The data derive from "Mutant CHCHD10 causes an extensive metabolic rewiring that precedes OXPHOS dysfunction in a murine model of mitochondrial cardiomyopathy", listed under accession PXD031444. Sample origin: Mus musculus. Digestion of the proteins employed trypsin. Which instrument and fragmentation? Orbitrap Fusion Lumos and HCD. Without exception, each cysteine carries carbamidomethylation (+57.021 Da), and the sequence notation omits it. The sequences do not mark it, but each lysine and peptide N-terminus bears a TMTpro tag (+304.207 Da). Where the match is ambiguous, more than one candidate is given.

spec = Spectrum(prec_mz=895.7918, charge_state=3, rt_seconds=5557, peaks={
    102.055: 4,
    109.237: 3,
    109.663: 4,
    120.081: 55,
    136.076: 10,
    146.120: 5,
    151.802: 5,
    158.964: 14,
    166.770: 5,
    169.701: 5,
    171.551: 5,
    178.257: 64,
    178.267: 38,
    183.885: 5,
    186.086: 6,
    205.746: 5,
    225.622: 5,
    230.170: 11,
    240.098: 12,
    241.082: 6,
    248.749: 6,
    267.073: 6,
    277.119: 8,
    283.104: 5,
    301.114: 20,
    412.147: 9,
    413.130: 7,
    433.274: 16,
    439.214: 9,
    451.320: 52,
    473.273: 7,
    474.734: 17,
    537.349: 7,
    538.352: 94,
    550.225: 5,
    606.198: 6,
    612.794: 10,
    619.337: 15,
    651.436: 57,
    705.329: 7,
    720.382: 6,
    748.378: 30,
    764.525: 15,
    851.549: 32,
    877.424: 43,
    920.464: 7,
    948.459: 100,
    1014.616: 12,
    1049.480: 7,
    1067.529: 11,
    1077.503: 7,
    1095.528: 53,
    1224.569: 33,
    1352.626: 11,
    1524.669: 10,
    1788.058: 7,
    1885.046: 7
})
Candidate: QGEEEAFEQGDFYSLLSK, probability 0.99
Mods: only the fixed ones | Molecular formula: C108[13C]14H183N23[15N]4O40 | Intensity explained: 69% | Bonds covered: 15 of 17 | Residues whose order the peaks leave open: G2-E3, G10-D11
Identified fragments: imm E = 102.055; imm F = 120.081; imm Y = 136.076; internal-QG = 186.086; internal-FE = 277.119; internal-QGD = 301.114; b1 = 433.274; y1 = 451.320; y2 = 538.352; b3 = 619.337; y3 = 651.436; a4 = 720.382; b4 = 748.378; y4 = 764.525; y5 = 851.549; b5 = 877.424; a6 = 920.464; b6 = 948.459; y6 = 1014.616; a7 = 1067.529; b7 = 1095.528; b8 = 1224.569; b9 = 1352.626; b11 = 1524.669